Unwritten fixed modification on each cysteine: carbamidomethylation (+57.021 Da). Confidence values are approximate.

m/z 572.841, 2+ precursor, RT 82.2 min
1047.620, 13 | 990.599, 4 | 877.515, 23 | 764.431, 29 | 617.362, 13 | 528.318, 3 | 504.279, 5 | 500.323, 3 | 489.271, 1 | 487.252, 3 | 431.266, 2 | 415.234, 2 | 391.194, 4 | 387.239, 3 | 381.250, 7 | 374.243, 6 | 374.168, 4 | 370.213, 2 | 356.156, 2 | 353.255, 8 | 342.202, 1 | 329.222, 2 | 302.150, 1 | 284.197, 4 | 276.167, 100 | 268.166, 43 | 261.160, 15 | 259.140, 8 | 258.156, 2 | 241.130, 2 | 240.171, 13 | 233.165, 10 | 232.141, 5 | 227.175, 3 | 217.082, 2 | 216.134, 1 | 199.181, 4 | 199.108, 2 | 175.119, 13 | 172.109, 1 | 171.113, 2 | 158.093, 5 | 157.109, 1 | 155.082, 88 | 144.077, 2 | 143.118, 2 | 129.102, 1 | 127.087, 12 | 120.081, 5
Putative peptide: PGILFIIDTR [high, 99%]
Modifications: none
Chemical formula: C54H89N13O14
Monoisotopic mass: 1143.6652 Da
Explained intensity: 95%
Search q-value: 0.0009
Source protein: Small ribosomal subunit protein uS2 (rpsB, Q73K75)
Taxon: Treponema denticola
Precursor neutral mass: 1143.667 Da
Peptide ends: one end was not made by the enzyme
Peak assignments:
120.081  immonium F
127.087  a2
143.118  internal GI-CO
155.082  b2
157.109  y1-H2O
158.093  y1-NH3
171.113  internal GI
175.119  y1
199.181  internal IL-CO
217.082  internal DT
227.175  internal IL
233.165  internal LF-CO
240.171  a3
258.156  y2-H2O
259.140  y2-NH3
261.160  internal LF
268.166  b3
276.167  y2
284.197  internal GIL
342.202  internal IID
353.255  a4
374.168  y3-NH3
374.243  internal ILF
381.250  b4
391.194  y3
431.266  internal GILF
487.252  y4-NH3
489.271  internal FIID
500.323  a5
504.279  y4
528.318  b5
617.362  y5
764.431  y6
877.515  y7
990.599  y8
1047.620  y9

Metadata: Origin (species): Treponema denticola ATCC 35405. Experimental condition: strain: ATCC 35405. Enzyme: trypsin. Data were collected with HCD fragmentation on Q Exactive.